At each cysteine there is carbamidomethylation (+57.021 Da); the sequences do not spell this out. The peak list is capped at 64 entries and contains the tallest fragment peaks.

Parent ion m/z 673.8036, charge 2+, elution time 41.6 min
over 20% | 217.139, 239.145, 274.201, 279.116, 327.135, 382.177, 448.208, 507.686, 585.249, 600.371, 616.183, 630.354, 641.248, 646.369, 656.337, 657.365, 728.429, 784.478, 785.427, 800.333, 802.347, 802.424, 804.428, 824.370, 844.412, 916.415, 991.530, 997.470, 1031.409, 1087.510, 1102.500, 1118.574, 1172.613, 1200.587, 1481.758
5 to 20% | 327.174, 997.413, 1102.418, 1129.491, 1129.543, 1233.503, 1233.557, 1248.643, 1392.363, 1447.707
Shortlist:
* IMADNPAWDGEK (confidence 90%)
PTMs: none | Molecular formula: C58H87N15O20S | Theoretical neutral mass: 1345.5973 Da | Error: -3.4 ppm | Cleavages seen: 4 of 11 | Residues whose order the peaks leave open: A3-D4, N5-W8, D9-K12
Identified fragments:
a2	217.14
y4	448.21
y8	916.42
b9-NH3	997.41
y10	1102.50
y11	1233.50

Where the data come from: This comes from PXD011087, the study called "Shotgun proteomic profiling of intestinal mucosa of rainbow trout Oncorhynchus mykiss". Origin (species): Oncorhynchus mykiss. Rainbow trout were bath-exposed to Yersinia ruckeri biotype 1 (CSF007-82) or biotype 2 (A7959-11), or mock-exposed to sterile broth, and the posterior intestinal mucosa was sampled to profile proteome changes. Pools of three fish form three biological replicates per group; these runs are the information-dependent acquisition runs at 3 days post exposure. Experimental condition: material: posterior intestinal mucosa; treatment: Yersinia ruckeri biotype 1 (CSF007-82) bath exposure; time: 3 days post exposure; extract: FASP tryptic digest. Protein digestion was performed with trypsin. Instrument of acquisition: TripleTOF 5600.